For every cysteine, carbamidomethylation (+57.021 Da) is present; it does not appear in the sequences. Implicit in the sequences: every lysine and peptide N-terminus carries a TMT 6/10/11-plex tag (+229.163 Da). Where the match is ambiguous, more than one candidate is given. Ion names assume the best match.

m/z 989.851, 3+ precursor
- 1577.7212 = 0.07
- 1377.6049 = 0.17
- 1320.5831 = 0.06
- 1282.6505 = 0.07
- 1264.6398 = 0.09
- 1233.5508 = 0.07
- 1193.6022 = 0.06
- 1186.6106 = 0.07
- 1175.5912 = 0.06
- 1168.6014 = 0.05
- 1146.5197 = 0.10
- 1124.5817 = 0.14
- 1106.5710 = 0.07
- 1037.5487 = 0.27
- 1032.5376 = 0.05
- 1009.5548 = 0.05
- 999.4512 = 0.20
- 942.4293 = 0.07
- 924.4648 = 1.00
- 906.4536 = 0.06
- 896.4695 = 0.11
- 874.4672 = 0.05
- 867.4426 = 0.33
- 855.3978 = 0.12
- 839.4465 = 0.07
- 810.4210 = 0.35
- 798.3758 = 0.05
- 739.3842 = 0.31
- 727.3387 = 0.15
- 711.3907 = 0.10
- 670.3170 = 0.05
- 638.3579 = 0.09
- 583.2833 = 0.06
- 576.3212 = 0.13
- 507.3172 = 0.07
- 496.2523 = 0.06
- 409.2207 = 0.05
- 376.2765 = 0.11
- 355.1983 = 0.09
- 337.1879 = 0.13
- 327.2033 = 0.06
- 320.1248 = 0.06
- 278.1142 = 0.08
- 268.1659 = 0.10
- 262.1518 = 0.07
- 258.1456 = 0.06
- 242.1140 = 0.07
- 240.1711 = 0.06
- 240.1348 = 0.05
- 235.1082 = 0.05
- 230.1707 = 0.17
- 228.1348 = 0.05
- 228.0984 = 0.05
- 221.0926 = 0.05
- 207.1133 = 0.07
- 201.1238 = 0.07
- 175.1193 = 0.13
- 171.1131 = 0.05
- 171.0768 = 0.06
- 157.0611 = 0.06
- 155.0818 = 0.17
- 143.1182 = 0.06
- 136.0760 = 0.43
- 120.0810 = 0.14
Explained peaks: 376.2765: y1, 507.3172: y2, 638.3579: y3, 874.4672: b6, 1032.5376: b8, 1186.6106: b10-18, 230.1707: tag ion
Possible identities:
  VANCSLGTATIISENLNNEVMMK (prob. 0.60)
  anything else (prob. 0.40)

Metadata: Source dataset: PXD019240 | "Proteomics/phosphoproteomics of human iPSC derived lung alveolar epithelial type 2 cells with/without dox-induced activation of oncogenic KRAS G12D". This sample is of Homo sapiens origin. Sample details: strain: iPSC line with NKX2-1 GFP and SFTPC tdTomato reporters; material: iPSC-derived alveolar epithelial type 2 cells; genotype: doxycycline-inducible KRAS G12D in AAVS1; extract: whole proteome; tmt mix: doxycycline vs vehicle. The enzyme used for digestion was trypsin. Data were collected on Q Exactive HF-X. Fragments with a clear isotope pattern were recalculated as singly charged ions.